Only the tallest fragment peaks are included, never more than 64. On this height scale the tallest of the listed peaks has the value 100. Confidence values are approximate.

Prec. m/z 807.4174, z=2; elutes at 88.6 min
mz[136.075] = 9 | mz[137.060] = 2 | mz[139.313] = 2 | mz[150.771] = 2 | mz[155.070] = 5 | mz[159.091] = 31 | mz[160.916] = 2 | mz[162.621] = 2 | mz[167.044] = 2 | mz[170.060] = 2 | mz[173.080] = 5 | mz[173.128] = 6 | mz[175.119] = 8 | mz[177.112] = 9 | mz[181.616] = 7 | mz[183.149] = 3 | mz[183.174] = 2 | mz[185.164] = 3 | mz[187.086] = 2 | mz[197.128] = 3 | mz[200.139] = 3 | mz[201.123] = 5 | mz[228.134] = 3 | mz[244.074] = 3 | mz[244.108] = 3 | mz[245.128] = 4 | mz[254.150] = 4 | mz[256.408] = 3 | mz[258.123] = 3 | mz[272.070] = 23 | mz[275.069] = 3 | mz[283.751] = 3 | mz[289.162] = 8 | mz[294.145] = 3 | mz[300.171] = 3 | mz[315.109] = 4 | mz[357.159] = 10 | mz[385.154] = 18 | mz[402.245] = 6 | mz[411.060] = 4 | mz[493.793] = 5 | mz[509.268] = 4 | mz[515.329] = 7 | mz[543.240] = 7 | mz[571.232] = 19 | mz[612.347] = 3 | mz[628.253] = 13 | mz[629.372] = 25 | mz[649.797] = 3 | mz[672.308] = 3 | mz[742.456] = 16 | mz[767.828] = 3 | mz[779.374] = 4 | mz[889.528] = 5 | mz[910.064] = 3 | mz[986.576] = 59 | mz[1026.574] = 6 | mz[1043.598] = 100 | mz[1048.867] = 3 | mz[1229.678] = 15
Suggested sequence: (-17.03)-QC(+57.02)IWGPFLNLLNR
Match confidence: 0.99
Monoisotopic mass: 1612.8184 Da
Mass error: +1.1 ppm
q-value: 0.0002
Protein's organism: Drosophila melanogaster
Order not shown by the fragments: Q1-C2
Assigned peaks: y1+ = 175.12 | y2+ = 289.16 | y3+ = 402.25 | y4+ = 515.33 | y5+ = 629.37 | y6+ = 742.46 | y7+ = 889.53 | y8+ = 986.58 | y8++ = 493.79 | y9+ = 1043.60 | y10+ = 1229.68 | b2+ = 272.07 | b3+ = 385.15 | b4+ = 571.23 | b5+ = 628.25 | y5-NH3+ = 612.35 | y9-NH3+ = 1026.57 | a2+ = 244.07 | a3+ = 357.16 | a4+ = 543.24 | LN-CO internal = 200.14 | LN internal = 228.13 | WG internal = 244.11 | PF internal = 245.13 | IW internal = 300.17 | imm. W = 159.09

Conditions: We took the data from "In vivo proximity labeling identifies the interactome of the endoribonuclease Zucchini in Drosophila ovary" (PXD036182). Species sampled: Drosophila melanogaster. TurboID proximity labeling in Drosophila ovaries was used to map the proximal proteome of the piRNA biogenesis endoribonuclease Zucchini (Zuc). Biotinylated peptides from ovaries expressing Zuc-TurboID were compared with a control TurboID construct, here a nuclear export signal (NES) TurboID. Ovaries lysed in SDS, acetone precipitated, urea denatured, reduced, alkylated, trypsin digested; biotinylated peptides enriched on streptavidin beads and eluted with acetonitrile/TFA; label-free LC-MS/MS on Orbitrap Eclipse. Recorded for this sample: material: ovary; extract: streptavidin-enriched biotinylated peptides. Digestion was done with trypsin. These are HCD spectra acquired on Orbitrap Eclipse.